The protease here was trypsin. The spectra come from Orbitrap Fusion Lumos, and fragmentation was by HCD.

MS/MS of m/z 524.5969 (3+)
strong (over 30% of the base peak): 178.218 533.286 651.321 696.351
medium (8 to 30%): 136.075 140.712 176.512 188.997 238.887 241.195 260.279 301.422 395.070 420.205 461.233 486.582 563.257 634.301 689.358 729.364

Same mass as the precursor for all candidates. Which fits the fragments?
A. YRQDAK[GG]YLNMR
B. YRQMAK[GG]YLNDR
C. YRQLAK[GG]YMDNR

Answer: A
The matched b and y ions number 5 for A, 0 for B and 0 for C.

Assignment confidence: 0.99
Fragment ions: 136.075: imm. Y, 420.205: y3, 461.233: y6-NH3++, 533.286: y4, 563.257: b4, 634.301: b5, 696.351: y5